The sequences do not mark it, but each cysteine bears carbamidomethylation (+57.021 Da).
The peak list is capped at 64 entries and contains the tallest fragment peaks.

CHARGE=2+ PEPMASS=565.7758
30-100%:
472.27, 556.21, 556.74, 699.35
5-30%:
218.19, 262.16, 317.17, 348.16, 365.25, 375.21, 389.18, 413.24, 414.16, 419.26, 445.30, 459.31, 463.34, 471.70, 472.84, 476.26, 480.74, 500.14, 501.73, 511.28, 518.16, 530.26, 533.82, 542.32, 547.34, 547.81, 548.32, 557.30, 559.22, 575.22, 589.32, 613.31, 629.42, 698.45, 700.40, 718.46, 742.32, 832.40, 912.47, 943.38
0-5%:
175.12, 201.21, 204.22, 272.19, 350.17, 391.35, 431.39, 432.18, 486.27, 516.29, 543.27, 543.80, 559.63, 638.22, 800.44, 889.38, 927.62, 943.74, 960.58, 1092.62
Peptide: GALM[Oxidation]EGPPGTGK [confident, 99%]
Mods: oxidation on M4
Bond coverage: 7 of 11
Species: Prymnesium parvum
Measured neutral mass: 1129.537 Da
Annotated peaks: 204.22 -> y2; 389.18 -> b4; 445.30 -> y9^2; 459.31 -> y5; 500.14 -> b5-H2O; 501.73 -> y10^2; 518.16 -> b5; 556.21 -> y6; 556.74 -> prec-H2O^2; 575.22 -> b6; 613.31 -> y7; 742.32 -> y8; 889.38 -> y9

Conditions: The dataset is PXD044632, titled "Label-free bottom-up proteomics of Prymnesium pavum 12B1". Taxonomy: Prymnesium parvum. Conditions of this sample: strain: 12B1; material: lyophilized cell pellet; extract: tryptic peptides (urea/SDS lysate). The digestion used trypsin. MS/MS on Orbitrap Fusion, fragmentation by CID. Fragment m/z values are accurate only to about 0.5.